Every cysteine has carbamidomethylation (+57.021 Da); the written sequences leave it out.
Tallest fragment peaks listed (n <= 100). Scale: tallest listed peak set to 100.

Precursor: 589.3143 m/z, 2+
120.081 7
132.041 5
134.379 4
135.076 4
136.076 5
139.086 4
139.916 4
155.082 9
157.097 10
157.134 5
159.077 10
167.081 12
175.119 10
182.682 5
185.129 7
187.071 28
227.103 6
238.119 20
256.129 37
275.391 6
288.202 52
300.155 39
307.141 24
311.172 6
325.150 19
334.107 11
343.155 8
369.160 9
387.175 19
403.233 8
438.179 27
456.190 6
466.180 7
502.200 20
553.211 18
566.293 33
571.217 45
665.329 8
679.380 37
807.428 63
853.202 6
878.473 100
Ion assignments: 175.12 is y1 +R, 288.20 is y2 +L, 403.23 is y3 +D, 566.29 is y4 +Y, 679.38 is y5 +L, 807.43 is y6 +Q, 878.47 is y7 +A, 187.07 is b2 +DA, 300.16 is b3 +L, 159.08 is a2, 157.13 is internal AL-28, 185.13 is internal AL, 136.08 is immonium Y
Top hit: DALAQLYDLR
Confidence: confident, 99%
Chemical formula: C52H84N14O17; Calculated monoisotopic mass: 1176.6139 Da; Matched intensity: 52%; Protein's organism: Trichoplusia ni; Precursor neutral mass: 1176.614 Da

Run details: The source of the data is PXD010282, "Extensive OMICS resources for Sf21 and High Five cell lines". The study covers Spodoptera frugiperda and Trichoplusia ni. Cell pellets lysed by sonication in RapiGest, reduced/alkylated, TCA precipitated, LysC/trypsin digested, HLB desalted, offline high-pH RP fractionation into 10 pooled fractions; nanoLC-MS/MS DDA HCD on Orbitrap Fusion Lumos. Digestion protease: trypsin. Note that fragments of known charge are reported as if singly charged.